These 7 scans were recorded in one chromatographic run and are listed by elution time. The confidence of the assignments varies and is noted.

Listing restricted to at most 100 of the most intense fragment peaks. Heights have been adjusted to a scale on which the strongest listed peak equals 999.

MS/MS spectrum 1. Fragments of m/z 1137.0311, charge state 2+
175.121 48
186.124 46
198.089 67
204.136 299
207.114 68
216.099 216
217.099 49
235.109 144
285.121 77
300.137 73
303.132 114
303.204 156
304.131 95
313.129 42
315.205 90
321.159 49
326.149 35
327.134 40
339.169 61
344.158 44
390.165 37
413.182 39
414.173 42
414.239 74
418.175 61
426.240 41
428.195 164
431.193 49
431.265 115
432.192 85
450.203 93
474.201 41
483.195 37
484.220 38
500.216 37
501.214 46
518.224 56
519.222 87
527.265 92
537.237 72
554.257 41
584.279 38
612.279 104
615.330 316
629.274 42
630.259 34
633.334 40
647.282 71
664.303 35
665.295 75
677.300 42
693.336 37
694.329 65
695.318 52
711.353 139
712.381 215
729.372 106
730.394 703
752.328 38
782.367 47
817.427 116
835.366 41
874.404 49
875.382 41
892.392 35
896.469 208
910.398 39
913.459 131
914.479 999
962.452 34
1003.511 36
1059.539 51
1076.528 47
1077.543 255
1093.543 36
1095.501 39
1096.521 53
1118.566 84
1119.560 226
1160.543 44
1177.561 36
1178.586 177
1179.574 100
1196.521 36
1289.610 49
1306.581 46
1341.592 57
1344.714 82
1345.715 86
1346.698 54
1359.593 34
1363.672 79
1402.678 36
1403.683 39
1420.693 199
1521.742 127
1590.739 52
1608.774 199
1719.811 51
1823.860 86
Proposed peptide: FSSQSQSTGGQTYPSPW[+15.9949]QVGK
P(correct): 0.85
Not ruled out: none in contention
Mass error: +3.5 ppm
Matched intensity: 68%
Order taken from the database: F1-S2, S3-Q4, G10-Q11, G20-K21
What each peak is: {"y2+ +GK": 204.136, "y3+ +V": 303.204, "y4+ +Q": 431.265, "y5+ +W[+15.9949]": 633.334, "y6+ +P": 730.394, "y7+ +S": 817.427, "y8+ +P": 914.479, "y9+ +Y": 1077.543, "y10+ +T": 1178.586, "y12+ +GQ": 1363.672, "y13+ +G": 1420.693, "y14+ +T": 1521.742, "y15+ +S": 1608.774, "y17+ +SQ": 1823.860, "b2+ +FS": 235.109, "b4+ +SQ": 450.203, "b5+ +S": 537.237, "b6+ +Q": 665.295, "b7+ +S": 752.328, "b9+ +TG": 910.398, "b12+ +GQT": 1196.521, "b13+ +Y": 1359.593, "y2-H2O+": 186.124, "y4-NH3+": 414.239, "y8-H2O+": 896.469, "y9-H2O+": 1059.539, "y11-NH3+": 1289.610, "y13-H2O+": 1402.678, "y13-NH3+": 1403.683, "y15-H2O+": 1590.739, "y16-NH3+": 1719.811, "b2-H2O+": 217.099, "b3-H2O+": 304.131, "b4-H2O+": 432.192, "b5-H2O+": 519.222, "b6-H2O+": 647.282, "b8-H2O+": 835.366, "b9-H2O+": 892.392, "b13-H2O+": 1341.592, "a2+": 207.114, "int SQ-H2O": 198.089, "int SQ": 216.099, "int SSQ-H2O": 285.121, "int PW[+15.9949]": 300.137, "int SSQ": 303.132, "int QSQ-H2O": 326.149, "int QSQ": 344.158, "int SSQS": 390.165, "int PW[+15.9949]Q": 428.195, "int SQSQ": 431.193, "int PSPW[+15.9949]": 484.220, "int PW[+15.9949]QV": 527.265, "int PSPW[+15.9949]Q": 612.279, "int PSPW[+15.9949]QV": 711.353}

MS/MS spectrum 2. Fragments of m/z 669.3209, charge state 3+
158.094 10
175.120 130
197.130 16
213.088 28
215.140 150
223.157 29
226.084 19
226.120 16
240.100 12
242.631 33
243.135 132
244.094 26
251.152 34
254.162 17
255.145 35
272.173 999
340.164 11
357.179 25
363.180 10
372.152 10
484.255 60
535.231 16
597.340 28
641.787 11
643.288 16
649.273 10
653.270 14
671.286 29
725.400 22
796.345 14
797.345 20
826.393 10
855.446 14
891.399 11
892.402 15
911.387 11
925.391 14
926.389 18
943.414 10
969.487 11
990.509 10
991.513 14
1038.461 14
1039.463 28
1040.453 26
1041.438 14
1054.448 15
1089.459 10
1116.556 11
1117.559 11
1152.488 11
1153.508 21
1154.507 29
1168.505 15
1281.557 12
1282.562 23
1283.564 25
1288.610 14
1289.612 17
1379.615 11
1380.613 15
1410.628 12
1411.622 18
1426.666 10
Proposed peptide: LENPQHGN[+0.9840]FNEQLPDPR
P(correct): 0.75
Not ruled out: LENPQ[+0.9840]HGNFNEQLPDPR 0.10
What each peak is for the first candidate: {"y1+ +R": 175.120, "y2+ +P": 272.173, "y4+ +PD": 484.255, "y4++": 242.631, "y5+ +L": 597.340, "y6+ +Q": 725.400, "b2+ +LE": 243.135, "b3+ +N": 357.179, "b8+": 891.399, "b11+ +FNE": 1281.557, "y1-NH3+": 158.094, "y2-H2O+": 254.162, "y2-NH3+": 255.145, "a2+": 215.140, "int PD": 213.088, "int EN-H2O": 226.084, "int PQ": 226.120, "int EN": 244.094, "int NPQ": 340.164, "int PQH": 363.180, "int NEQ": 372.152, "int PQHGN[+0.9840]": 535.231}

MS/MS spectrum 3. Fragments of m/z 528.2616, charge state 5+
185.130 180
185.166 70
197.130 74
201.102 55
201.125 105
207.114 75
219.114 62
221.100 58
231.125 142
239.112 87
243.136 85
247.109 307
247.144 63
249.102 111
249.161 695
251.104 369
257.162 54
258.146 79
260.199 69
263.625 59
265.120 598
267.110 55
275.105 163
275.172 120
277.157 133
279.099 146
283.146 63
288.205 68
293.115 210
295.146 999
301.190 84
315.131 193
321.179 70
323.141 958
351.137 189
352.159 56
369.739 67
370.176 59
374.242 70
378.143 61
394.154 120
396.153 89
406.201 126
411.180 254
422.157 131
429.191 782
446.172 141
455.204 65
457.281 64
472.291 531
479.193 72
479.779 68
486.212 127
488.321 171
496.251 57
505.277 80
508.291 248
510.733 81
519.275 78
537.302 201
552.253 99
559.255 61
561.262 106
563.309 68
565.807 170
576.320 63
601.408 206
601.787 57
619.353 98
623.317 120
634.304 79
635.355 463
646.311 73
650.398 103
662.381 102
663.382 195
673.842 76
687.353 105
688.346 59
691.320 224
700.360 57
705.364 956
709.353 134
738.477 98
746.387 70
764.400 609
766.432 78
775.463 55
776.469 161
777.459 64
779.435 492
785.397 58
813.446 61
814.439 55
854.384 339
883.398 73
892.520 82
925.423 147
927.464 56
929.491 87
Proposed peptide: HQYPVEEHTVATDDGYH[+57.0215]LTVLR
P(correct): 0.50
Not ruled out: HQYPVEEHTVATDD[+57.0215]GYHLTVLR 0.10
What each peak is for the first candidate: {"y2+ +LR": 288.205, "y4+ +TV": 488.321, "y5+ +L": 601.408, "y7++ +YH[+57.0215]": 479.779, "y8++ +G": 508.291, "y9++ +D": 565.807, "y10++ +D": 623.317, "y11++ +T": 673.842, "b3+ +HQY": 429.191, "b4++ +P": 263.625, "b7+ +VEE": 883.398, "b8++ +H": 510.733, "b9++ +T": 561.262, "b11++ +VA": 646.311, "y12-H2O++": 700.360, "b2-NH3+": 249.102, "b3-H2O+": 411.180, "b9-H2O++": 552.253, "b10-H2O++": 601.787}

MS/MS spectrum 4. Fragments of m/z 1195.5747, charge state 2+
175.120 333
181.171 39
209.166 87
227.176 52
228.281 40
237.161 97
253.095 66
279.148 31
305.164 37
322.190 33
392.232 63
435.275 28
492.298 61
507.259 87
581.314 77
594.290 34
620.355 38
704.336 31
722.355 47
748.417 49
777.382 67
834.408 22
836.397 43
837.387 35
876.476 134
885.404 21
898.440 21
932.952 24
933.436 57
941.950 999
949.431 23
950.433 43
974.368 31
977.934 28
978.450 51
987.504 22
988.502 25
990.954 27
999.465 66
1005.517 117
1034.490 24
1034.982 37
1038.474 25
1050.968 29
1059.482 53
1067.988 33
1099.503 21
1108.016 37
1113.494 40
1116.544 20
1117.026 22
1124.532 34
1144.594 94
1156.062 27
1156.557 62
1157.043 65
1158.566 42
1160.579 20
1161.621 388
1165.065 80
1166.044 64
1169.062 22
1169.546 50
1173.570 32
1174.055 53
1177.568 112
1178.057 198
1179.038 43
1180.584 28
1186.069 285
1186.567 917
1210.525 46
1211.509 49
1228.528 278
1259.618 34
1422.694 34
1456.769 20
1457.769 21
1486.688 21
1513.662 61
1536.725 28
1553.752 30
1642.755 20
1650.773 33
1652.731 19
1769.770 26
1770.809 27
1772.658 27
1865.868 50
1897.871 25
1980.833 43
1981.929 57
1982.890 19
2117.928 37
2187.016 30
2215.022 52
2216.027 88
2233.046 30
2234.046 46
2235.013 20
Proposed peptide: [+43.0058]-VIHDSQNNYDREQQQGLFR
P(correct): 0.60
Not ruled out: none in contention
What each peak is: {"y1+ +R": 175.120, "y2+ +F": 322.190, "y3+ +L": 435.275, "y4+ +G": 492.298, "y5+ +Q": 620.355, "y6+ +Q": 748.417, "y7+ +Q": 876.476, "y8+ +E": 1005.517, "y9+ +R": 1161.621, "y9++": 581.314, "y12+ +NYD": 1553.752, "y12++": 777.382, "y13++ +N": 834.408, "y14++ +Q": 898.440, "y15++ +S": 941.950, "y16++ +D": 999.465, "y17++ +H": 1067.988, "y18++ +I": 1124.532, "b7+": 837.387, "b14+": 1770.809, "b16++ +QG": 978.450, "b17++ +L": 1034.982, "b18+ +F": 2216.027, "y2-NH3+": 305.164, "y8-H2O+": 987.504, "y8-NH3+": 988.502, "y9-NH3+": 1144.594, "y10-NH3+": 1259.618, "y11-NH3+": 1422.694, "y12-NH3+": 1536.725, "y13-NH3+": 1650.773, "y15-NH3+": 1865.868, "y15-H2O++": 932.952, "y16-NH3++": 990.954, "y17-NH3++": 1059.482, "b10-H2O+": 1211.509, "b18-H2O++": 1099.503, "prec-H2O++": 1186.567, "int HD": 253.095}

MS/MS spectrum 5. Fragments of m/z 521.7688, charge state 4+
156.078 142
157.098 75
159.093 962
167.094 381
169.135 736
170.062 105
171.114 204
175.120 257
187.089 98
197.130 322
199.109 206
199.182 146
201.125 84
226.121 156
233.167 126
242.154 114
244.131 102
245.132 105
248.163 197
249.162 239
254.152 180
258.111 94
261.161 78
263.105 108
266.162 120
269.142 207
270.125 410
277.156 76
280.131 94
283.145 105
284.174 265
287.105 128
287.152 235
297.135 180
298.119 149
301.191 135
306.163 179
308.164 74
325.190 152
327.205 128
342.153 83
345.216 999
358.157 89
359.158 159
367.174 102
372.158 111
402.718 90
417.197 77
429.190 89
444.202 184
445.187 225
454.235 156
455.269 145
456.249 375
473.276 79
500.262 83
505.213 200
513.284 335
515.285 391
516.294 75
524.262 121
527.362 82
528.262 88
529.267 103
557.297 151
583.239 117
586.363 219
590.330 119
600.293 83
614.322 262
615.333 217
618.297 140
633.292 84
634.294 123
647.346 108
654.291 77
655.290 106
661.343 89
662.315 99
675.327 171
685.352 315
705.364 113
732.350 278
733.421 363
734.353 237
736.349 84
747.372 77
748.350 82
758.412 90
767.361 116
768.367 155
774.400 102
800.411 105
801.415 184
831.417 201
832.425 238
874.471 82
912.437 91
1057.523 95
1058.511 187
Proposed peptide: VAYH[+57.0215]FGVPVGAEWTGTAHK
P(correct): 0.60
Not ruled out: [+57.0215]-VAYHFGVPVGAEWTGTAHK 0.10
What each peak is for the first candidate: {"y2+ +HK": 284.174, "y4+ +TA": 456.249, "y5+ +G": 513.284, "y6+ +T": 614.322, "y7+ +W": 800.411, "y10+ +GAE": 1057.523, "y14++": 705.364, "y18+++": 662.315, "b2+ +VA": 171.114, "b4+ +YH[+57.0215]": 528.262, "b5+ +F": 675.327, "b6+ +G": 732.350, "b7+ +V": 831.417, "y2-H2O+": 266.162, "y8-NH3+": 912.437, "a4+": 500.262, "int GVP": 254.152, "int GAE": 258.111, "int PVGA": 325.190, "int GTAH": 367.174, "int AYH[+57.0215]": 429.190, "int PVGAE": 454.235, "immonium W": 159.093}

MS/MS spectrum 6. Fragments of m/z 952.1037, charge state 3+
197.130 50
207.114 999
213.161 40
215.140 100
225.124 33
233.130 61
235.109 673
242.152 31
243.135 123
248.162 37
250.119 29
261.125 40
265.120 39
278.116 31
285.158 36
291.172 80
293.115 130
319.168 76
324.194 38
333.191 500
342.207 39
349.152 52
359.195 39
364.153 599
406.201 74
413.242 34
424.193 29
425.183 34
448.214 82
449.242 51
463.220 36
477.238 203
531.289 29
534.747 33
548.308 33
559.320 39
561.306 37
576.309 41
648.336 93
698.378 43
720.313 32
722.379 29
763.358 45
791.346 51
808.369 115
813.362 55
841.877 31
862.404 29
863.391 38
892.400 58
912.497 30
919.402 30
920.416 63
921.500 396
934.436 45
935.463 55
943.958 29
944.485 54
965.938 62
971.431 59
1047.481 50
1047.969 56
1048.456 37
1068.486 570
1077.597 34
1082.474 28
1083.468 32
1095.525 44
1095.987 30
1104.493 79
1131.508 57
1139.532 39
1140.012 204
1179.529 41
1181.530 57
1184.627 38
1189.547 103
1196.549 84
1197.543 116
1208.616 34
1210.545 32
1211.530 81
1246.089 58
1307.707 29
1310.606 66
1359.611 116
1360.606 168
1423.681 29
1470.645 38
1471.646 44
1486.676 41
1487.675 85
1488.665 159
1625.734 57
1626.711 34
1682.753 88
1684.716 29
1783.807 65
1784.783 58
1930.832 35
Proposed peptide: AYELVANYFTGHQ[+0.9840]YQPYC[+57.0215]SIDGTR
P(correct): 0.50
Not ruled out: AYELVANYFTGHQYQ[+0.9840]PYC[+57.0215]SIDGTR 0.45
What each peak is for the first candidate: {"y3+ +GTR": 333.191, "y4+ +D": 448.214, "y5+ +I": 561.306, "y6+ +S": 648.336, "y7+ +C[+57.0215]": 808.369, "y8+ +Y": 971.431, "y9+ +P": 1068.486, "y9++": 534.747, "y10+ +Q": 1196.549, "y11+ +Y": 1359.611, "y12+ +Q[+0.9840]": 1488.665, "y13+ +H": 1625.734, "y13++": 813.362, "y14+ +G": 1682.753, "y14++": 841.877, "y15+ +T": 1783.807, "y15++": 892.400, "y16+ +F": 1930.832, "y16++": 965.938, "y17++ +Y": 1047.481, "y18++ +N": 1104.493, "y19++ +A": 1140.012, "y20++ +V": 1189.547, "y21++ +L": 1246.089, "y22++ +E": 1310.606, "b2+ +AY": 235.109, "b3+ +E": 364.153, "b4+ +L": 477.238, "b5+ +V": 576.309, "y7-NH3+": 791.346, "y10-NH3+": 1179.529, "y12-H2O+": 1470.645, "y12-NH3+": 1471.646, "y18-NH3++": 1095.987, "y19-NH3++": 1131.508, "a2+": 207.114, "a4+": 449.242, "int LV": 213.161, "int EL-CO": 215.140, "int EL-H2O": 225.124, "int PY-CO": 233.130, "int EL": 243.135, "int NY-CO": 250.119, "int PY": 261.125, "int YE-CO": 265.120, "int NY": 278.116, "int VAN": 285.158, "int YE": 293.115, "int ELV-H2O": 324.194, "int ELV": 342.207, "int ANY": 349.152, "int YEL": 406.201, "int ELVA": 413.242, "int NYF": 425.183, "y10+ iso1": 1197.543, "y11+ iso1": 1360.606}

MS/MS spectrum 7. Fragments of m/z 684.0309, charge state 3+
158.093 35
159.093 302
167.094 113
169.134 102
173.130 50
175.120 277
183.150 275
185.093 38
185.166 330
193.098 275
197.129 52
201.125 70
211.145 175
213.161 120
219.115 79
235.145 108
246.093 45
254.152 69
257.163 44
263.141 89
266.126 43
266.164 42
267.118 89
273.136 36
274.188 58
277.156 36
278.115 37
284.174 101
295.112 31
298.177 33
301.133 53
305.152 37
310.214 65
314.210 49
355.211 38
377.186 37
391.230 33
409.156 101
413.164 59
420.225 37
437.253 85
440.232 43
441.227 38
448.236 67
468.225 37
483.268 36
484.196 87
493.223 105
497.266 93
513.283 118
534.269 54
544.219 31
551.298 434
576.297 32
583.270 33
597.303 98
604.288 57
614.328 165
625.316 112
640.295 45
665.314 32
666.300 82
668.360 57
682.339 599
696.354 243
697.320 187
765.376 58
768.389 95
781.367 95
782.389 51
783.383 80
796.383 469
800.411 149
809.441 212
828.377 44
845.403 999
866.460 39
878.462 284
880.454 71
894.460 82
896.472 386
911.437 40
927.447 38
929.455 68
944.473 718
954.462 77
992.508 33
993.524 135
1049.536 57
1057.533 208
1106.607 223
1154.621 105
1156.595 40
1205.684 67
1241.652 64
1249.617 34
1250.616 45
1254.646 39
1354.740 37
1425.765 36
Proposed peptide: IVSMH[+57.0215]ALSPIVYMNYVR
P(correct): 0.60
Not ruled out: IVSM[+57.0215]HALSPIVYMNYVR 0.10
What each peak is for the first candidate: {"y1+ +R": 175.120, "y2+ +V": 274.188, "y3+ +Y": 437.253, "y4+ +N": 551.298, "y5+ +M": 682.339, "y6+ +Y": 845.403, "y7+ +V": 944.473, "y10+ +SPI": 1241.652, "y11+ +L": 1354.740, "y12+ +A": 1425.765, "b2+ +IV": 213.161, "b5+ +SMH[+57.0215]": 625.316, "b6+ +A": 696.354, "b7+ +L": 809.441, "b8+ +S": 896.472, "b9+ +P": 993.524, "b9++": 497.266, "b10+ +I": 1106.607, "b11+ +V": 1205.684, "y1-NH3+": 158.093, "y2-NH3+": 257.163, "y3-NH3+": 420.225, "y4-NH3+": 534.269, "y5-NH3+": 665.314, "y6-NH3+": 828.377, "y7-NH3+": 927.447, "b8-H2O+": 878.462, "a2+": 185.166, "a6+": 668.360, "int LS-CO": 173.130, "int PI-CO": 183.150, "int SP": 185.093, "int LS": 201.125, "int PI": 211.145, "int VY-CO": 235.145, "int MN": 246.093, "int VY": 263.141, "int H[+57.0215]A": 266.126, "int YM-CO": 267.118, "int NY": 278.115, "int YM": 295.112, "int LSP": 298.177, "int PIV": 310.214, "int NYV": 377.186, "int YMN": 409.156, "int SMH[+57.0215]": 413.164}

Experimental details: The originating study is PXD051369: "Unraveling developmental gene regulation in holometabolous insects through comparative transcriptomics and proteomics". Source species: Bombyx mori. Digestion was done with trypsin. The instrument in this experiment was Orbitrap Exploris 480; ions were fragmented by HCD.